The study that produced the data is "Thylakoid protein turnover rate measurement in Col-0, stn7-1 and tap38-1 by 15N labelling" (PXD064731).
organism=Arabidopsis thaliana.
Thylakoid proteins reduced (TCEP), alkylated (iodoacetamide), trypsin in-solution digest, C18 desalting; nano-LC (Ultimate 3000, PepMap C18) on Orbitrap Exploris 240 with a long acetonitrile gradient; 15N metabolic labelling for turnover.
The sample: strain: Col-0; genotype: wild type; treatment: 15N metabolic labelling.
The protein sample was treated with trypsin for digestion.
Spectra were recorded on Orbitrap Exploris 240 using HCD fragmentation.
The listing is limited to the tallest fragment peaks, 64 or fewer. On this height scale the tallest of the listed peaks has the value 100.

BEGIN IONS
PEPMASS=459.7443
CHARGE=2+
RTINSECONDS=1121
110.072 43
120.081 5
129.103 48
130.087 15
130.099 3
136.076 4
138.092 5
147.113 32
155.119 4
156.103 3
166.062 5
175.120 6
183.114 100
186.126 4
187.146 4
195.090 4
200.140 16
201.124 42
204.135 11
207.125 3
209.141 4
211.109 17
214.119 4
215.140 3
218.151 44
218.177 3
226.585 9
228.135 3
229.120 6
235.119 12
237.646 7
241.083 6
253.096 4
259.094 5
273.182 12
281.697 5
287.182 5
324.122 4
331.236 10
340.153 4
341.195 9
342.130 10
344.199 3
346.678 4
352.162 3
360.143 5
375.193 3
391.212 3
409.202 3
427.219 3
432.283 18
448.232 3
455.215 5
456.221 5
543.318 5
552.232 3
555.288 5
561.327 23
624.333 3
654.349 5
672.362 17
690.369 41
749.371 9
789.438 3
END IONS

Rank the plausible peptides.
EVEETLAK (very strong)

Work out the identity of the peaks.
y1-H2O 129.10 | y2 218.15 | a2 201.12 | y6 690.37 | y1 147.11 | y5 561.33 | y4 432.28 | y6-H2O 672.36 | b2-H2O 211.11 | y2-H2O 200.14 | y1-NH3 130.09 | y3 331.24 | internal EET-H2O 342.13 | b2 229.12 | internal EET 360.14 | y5-H2O 543.32 | b3-H2O 340.15 | y7 789.44
Looks chimeric with: KKPHVNIGTIGHVDHGK, 4+, precursor 460.01. Ions: y2 204.14 | y3 341.20 | y4 456.22 | y5 555.29 | y7 749.37